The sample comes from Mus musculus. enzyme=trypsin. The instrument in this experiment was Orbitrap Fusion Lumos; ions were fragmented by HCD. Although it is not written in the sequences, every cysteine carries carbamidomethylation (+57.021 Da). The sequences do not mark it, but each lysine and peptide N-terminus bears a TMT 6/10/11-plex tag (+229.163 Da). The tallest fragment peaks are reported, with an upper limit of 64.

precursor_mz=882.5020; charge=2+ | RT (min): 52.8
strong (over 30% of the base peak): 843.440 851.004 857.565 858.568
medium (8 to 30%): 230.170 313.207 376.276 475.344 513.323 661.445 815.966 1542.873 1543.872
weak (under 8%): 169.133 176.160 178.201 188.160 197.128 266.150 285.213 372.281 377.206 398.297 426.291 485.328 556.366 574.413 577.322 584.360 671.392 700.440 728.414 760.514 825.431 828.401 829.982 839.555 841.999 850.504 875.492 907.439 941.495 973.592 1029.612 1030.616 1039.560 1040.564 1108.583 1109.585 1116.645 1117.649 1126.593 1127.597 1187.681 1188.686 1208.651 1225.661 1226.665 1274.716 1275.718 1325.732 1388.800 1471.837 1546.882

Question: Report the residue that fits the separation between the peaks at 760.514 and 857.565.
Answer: The spacing of 97.051 matches proline (P), whose residue mass is 97.053.

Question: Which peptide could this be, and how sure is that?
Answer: M[Oxidation]LSASGDPVSVVK
Conf.: 99%
Close rivals: none found

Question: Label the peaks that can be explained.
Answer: 230.17 = cleaved tag, 376.28 = y1+, 377.21 = b1+, 426.29 = b2-CH4SO+, 475.34 = y2+, 513.32 = b3-CH4SO+, 574.41 = y3+, 577.32 = b3+, 584.36 = b4-CH4SO+, 661.45 = y4+, 671.39 = b5-CH4SO+, 728.41 = b6-CH4SO+, 760.51 = y5+, 839.56 = y6-H2O+, 843.44 = b7-CH4SO+, 850.50 = precursor-CH4SO++, 857.57 = y6+, 858.57 = y6+ isotope, 907.44 = b7+, 1029.61 = y8+, 1039.56 = b9-CH4SO+, 1116.65 = y9+, 1126.59 = b10-CH4SO+, 1187.68 = y10+, 1225.66 = b11-CH4SO+, 1274.72 = y11+

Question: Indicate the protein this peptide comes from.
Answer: Microsomal triglyceride transfer protein large subunit (Mttp, O08601), residues 716 to 728.

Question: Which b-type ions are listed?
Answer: b1, b3 and b7.